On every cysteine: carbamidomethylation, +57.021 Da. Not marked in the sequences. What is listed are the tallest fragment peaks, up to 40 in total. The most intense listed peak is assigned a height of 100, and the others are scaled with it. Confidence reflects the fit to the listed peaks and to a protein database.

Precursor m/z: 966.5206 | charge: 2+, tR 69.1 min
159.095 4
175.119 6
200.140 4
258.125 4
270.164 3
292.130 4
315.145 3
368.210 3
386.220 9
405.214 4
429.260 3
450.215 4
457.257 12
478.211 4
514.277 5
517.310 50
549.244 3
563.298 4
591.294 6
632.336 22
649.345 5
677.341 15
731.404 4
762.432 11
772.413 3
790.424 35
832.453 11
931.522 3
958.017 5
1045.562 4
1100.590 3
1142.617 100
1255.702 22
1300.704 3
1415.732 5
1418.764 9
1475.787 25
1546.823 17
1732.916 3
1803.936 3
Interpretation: KAWAGYLPNVTVN(deam)GAITR
How sure: 0.99
Theoretical neutral mass: 1931.0265 Da | Error: +0.1 ppm | Cleavages seen: 14 of 17 | From protein: Outer membrane efflux protein domain protein (MXAN_6487, Q1CYB4) | Position in protein: 53-70 | Protein's organism: Myxococcus xanthus | Order taken from the database: G14-T17
Peaks accounted for:
159.095 4 ?
175.119 6 y(1)
200.140 4 b(2)
258.125 4 AW internal
270.164 3 ?
292.130 4 AGY internal
315.145 3 WAG internal
368.210 3 b(3)-H2O
386.220 9 b(3)
405.214 4 AGYL internal
429.260 3 a(4)
450.215 4 ?
457.257 12 b(4)
478.211 4 WAGY internal
514.277 5 b(5)
517.310 50 y(5)
549.244 3 ?
563.298 4 y(11)-NH3++
591.294 6 ?
632.336 22 y(6)
649.345 5 a(6)
677.341 15 b(6)
731.404 4 y(7)
762.432 11 a(7)
772.413 3 ?
790.424 35 b(7)
832.453 11 y(8)
931.522 3 y(9)
958.017 5 precursor-NH3++
1045.562 4 y(10)
1100.590 3 b(10)
1142.617 100 y(11)
1255.702 22 y(12)
1300.704 3 b(12)
1415.732 5 b(13)
1418.764 9 y(13)
1475.787 25 y(14)
1546.823 17 y(15)
1732.916 3 y(16)
1803.936 3 y(17)

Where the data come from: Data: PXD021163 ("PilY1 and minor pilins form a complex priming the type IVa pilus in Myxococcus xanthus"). The material is from Myxococcus xanthus DK 1622. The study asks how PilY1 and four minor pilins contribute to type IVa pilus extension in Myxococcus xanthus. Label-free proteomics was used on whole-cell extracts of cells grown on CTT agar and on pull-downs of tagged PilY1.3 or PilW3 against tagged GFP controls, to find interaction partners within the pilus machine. Sample details: strain: DK1622 derivative. Digested with trypsin. Recorded on Q Exactive.